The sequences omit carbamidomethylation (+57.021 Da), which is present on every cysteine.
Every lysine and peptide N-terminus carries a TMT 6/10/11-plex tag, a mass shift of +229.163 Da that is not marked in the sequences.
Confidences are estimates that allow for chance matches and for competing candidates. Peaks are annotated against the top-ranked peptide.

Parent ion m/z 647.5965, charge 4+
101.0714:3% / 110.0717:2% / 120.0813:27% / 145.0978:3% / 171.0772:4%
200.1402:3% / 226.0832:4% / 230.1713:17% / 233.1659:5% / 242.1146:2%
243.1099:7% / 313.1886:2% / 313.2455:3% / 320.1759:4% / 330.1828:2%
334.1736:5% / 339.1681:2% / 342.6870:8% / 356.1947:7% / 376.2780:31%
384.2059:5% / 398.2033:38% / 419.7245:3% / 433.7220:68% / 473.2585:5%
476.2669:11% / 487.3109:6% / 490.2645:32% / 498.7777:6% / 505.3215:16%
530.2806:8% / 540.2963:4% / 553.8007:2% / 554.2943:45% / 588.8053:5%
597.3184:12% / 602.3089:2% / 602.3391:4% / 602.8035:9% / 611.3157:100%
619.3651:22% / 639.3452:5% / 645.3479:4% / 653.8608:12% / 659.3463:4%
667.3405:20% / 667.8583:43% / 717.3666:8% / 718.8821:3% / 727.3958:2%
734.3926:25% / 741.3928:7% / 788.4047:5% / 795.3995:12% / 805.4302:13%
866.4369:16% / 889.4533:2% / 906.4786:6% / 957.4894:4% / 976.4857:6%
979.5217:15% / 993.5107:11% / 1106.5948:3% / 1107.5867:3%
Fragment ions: 376.28 y1; 505.32 y2; 619.37 y3; 734.39 y4; 805.43 y5; 906.48 y6; 993.51 y7; 1106.59 y8; 553.80 y8^2; 473.26 b2; 530.28 b3; 667.34 b4; 334.17 b4^2; 795.40 b5; 398.20 b5^2; 866.44 b6; 433.72 b6^2; 979.52 b7; 490.26 b7^2; 1107.59 b8; 554.29 b8^2; 611.32 b9^2; 667.86 b10^2; 741.39 b11^2; 487.31 y2-18; 602.34 y3-17; 717.37 y4-17; 788.40 y5-17; 889.45 y6-17; 976.49 y7-17; 602.31 b9-18^2; 602.80 b9-17^2; 659.35 b10-17^2; 639.35 a4; 243.11 int(QN); 313.19 int(QAI); 356.19 int(IQN); 101.07 imm(Q); 110.07 imm(H); 120.08 imm(F); 230.17 whole tag
Call: NEGHQAIQNIFISTADNEK
Estimated probability: 99%
Not ruled out: none
Modifications: only the fixed ones | Elemental formula: C106[13C]8H181N29[15N]2O37 | Monoisotopic mass: 2586.3444 Da | Mass error: +4.8 ppm | Explained intensity: 86% | Cleavages seen: 17 of 18 | Precursor neutral mass: 2586.357 Da

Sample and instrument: The sample comes from Desulfitobacterium hafniense DCB-2. Conditions of this sample: strain: DCB-2; material: cells; extract: OFF-Gel peptide fraction; fraction: 02. The peptides come from proteins digested with trypsin. Acquisition: HCD on Orbitrap Fusion Lumos.